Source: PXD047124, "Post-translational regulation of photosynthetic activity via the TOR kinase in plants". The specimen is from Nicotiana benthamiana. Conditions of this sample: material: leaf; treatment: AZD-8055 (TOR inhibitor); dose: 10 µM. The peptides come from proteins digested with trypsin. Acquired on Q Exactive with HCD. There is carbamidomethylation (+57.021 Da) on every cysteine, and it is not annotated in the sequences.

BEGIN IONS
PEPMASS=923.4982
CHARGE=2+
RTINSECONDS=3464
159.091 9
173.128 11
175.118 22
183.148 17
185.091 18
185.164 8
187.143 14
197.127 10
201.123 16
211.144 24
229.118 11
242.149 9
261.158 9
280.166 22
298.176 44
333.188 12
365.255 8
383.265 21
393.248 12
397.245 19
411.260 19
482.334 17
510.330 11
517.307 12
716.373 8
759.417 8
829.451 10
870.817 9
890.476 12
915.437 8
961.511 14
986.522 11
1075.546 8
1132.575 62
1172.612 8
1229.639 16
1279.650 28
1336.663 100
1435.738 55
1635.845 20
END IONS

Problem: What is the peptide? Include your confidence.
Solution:
1. LPSIVGFGNAMELALTGR | 99%

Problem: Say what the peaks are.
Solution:
int. SI-CO 173.128
y1 175.118
a2 183.148
int. PS 185.091
int. SI 201.123
b2 211.144
b3-H2O 280.166
b3 298.176
y3 333.188
a4 383.265
b4-H2O 393.248
int. PSIV 397.245
b4 411.260
a5 482.334
b5 510.330
y5 517.307
y8 890.476
y9 961.511
y10 1075.546
y11 1132.575
y12 1279.650
y13 1336.663
y14 1435.738
y16 1635.845

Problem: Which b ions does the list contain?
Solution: b2, b3, b4 and b5.

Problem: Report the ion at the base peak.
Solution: The identity of the m/z 1336.663 peak is y13: the last 13 residues (GFGNAMELALTGR), charge 1+.

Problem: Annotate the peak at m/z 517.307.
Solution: At m/z 517.307 the ion is y5, which denotes the last 5 residues (ALTGR), charge 1+.

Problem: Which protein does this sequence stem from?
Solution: Delta(3,5)-Delta(2,4)-dienoyl-CoA isomerase, mitochondrial isoform X1 (LOC104244791, A0A1U7Y9H4, Nicotiana sylvestris), residues 162 to 179.